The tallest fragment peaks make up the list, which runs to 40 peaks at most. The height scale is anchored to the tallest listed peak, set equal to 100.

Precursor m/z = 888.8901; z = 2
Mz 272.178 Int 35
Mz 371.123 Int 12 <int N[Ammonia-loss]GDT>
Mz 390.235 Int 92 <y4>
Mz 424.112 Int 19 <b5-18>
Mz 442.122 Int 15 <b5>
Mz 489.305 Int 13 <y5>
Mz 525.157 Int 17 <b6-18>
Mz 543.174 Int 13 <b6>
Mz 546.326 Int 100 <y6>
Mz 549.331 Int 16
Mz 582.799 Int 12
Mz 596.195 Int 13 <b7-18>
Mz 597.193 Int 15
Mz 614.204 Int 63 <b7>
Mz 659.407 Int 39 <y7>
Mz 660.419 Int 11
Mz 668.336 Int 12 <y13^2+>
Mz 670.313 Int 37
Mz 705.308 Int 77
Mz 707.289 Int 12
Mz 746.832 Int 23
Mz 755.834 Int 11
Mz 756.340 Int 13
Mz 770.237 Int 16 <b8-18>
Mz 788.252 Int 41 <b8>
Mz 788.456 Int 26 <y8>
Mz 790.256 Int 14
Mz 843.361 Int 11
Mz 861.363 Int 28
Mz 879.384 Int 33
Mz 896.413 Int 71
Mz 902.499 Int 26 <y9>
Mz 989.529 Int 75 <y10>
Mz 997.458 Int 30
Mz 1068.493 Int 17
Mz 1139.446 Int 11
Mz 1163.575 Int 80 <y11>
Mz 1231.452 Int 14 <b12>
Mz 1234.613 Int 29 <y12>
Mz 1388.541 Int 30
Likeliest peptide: GDN[Ammonia-loss]GDTAC[Propionamide]SNEIGVGVSK (confidence 0.70)

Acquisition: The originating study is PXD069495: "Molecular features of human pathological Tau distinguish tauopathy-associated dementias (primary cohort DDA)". The sample originates from Homo sapiens. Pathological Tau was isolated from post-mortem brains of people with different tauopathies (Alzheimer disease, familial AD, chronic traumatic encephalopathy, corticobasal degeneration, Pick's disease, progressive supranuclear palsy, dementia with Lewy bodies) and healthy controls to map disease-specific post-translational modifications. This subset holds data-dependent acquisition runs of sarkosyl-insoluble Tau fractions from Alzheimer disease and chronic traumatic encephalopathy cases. Experimental condition: material: cerebral cortex; clinical group: Alzheimer disease; extract: sarkosyl-insoluble fraction. Protease: trypsin. The instrument in this experiment was timsTOF Pro.